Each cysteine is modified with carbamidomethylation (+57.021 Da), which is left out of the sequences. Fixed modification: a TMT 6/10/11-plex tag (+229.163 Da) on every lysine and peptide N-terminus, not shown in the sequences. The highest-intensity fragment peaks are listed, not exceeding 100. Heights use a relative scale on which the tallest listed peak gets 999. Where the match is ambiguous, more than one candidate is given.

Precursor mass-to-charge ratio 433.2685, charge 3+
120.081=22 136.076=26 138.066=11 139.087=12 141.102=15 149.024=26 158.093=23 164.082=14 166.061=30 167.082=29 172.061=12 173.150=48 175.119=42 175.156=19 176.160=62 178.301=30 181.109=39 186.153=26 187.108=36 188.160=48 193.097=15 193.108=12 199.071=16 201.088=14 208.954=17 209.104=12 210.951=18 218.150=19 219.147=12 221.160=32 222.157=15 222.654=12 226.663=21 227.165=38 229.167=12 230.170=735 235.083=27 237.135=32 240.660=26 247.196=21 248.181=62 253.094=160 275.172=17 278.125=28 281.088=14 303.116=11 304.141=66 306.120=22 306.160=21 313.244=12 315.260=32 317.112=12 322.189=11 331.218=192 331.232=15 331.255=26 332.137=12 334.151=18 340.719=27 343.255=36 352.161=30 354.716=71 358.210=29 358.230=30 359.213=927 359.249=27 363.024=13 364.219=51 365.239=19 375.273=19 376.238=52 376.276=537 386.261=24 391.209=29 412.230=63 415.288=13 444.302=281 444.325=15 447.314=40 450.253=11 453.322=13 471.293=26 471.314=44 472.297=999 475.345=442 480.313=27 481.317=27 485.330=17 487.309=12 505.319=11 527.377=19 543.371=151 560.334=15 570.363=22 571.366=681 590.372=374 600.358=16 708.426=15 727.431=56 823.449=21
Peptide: EIVHDVK
Conf.: 99%
Mods: only the fixed ones; Monoisotopic mass: 1296.7807 Da; Error: +2.3 ppm; Matched intensity: 76%; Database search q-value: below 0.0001; Order not fixed by the main ion series: none
Peak annotations: intact tag 230.170, int. VH 237.135, int. HD 253.094, a1 331.218, int. VHD 352.161, b4++ 354.716, b1 359.213, y1-NH3 359.249, y4++ 364.219, y1 376.276, b5++ 412.230, a2 444.302, b2 472.297, y2 475.345, a3 543.371, b3 571.366, y3 590.372, b4 708.426, y4 727.431, b5 823.449

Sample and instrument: The sample was sourced from Mus musculus. enzyme=trypsin. Acquired on Orbitrap Fusion Lumos.